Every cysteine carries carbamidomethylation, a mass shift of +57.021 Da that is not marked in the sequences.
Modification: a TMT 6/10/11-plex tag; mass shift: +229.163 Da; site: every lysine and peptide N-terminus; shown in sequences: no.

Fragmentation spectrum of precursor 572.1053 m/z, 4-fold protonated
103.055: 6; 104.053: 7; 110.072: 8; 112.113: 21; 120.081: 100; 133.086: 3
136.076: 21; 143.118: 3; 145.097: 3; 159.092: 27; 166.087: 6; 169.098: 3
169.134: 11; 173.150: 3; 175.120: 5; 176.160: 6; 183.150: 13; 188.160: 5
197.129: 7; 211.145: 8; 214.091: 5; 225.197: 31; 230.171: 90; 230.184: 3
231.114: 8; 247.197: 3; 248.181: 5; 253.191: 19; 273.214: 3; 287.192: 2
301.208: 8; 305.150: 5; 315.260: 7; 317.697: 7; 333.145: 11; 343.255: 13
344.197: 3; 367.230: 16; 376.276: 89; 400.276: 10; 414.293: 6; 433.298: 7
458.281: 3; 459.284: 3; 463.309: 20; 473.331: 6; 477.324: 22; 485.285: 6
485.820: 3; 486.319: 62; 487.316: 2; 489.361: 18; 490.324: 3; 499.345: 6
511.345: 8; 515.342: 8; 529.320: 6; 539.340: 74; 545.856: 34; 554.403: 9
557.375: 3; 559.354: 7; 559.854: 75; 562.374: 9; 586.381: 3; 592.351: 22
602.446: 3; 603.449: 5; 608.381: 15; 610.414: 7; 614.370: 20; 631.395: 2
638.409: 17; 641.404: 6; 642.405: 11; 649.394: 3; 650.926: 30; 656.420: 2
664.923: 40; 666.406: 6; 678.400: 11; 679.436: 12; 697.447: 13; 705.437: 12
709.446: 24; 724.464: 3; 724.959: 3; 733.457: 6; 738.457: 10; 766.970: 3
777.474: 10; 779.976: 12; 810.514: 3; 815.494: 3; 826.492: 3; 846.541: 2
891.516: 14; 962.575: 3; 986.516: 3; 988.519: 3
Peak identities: y1 (376.276), y2 (539.340), y3 (638.409), y4 (709.446), b1 (287.192), b2 (400.276), b3 (499.345), b4 (614.370), b5^2+ (486.319), b6^2+ (559.854), b7^2+ (608.381), b8^2+ (664.923), b9^2+ (738.457), b10-H2O^2+ (779.976), b11-H2O^2+ (815.494), a4 (586.381), internal-PL-CO (183.150), internal-PL (211.145), imm. F (120.081), imm. Y (136.076), cleaved tag (230.171)
Putative IDs:
1) GLVDKFPLFTAVYK: very strong
Formula: C103[13C]12H180N19[15N]3O25 | Calculated monoisotopic mass: 2284.3804 Da | Error: +5.1 ppm | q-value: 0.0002 | From protein: Glycerol-3-phosphate dehydrogenase [NAD(+)], cytoplasmic (Gpd1, P13707) | Protein positions: 314-327

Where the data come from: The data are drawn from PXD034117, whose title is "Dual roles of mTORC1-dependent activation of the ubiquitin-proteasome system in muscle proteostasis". The analysed material came from Mus musculus. Sample conditions: material: skeletal muscle. Proteolysis: trypsin. What were the spectra measured on? Q Exactive HF.